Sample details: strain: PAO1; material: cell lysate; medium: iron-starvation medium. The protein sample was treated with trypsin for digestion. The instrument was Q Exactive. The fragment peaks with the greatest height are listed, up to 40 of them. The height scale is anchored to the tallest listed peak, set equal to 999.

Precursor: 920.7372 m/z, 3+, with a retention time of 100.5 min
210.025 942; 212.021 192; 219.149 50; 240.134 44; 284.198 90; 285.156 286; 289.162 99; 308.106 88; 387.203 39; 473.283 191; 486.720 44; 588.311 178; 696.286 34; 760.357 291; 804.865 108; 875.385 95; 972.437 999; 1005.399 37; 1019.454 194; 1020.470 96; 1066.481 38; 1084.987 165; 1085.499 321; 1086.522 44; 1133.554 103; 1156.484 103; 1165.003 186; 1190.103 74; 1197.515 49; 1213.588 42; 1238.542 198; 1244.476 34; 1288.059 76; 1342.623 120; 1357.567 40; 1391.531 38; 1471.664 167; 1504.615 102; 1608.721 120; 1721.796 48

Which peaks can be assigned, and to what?
y3 at 289.162, y5 at 473.283, y6 at 588.311, y8 at 760.357, y9 at 875.385, y10 at 972.437, y10++ at 486.720, y12 at 1213.588, y13 at 1342.623, y14 at 1471.664, y15 at 1608.721, y15++ at 804.865, y16 at 1721.796, y20++ at 1019.454, y21++ at 1084.987, y22++ at 1165.003, y24++ at 1288.059, b3 at 285.156, y22-NH3++ at 1156.484, int. FC(cam) at 308.106, y21++ isotope at 1085.499

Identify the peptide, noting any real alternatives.
GQVFC(cam)MGSGDIHEEQLPDGDDAIGGR
Posterior probability: 99%

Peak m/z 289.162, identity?
That's y3 at m/z 289.162, in other words the last 3 residues (GGR), charge 1+.

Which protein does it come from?
Immune protein Tsi7 (tsi7, Q9I732), residues 83 to 108.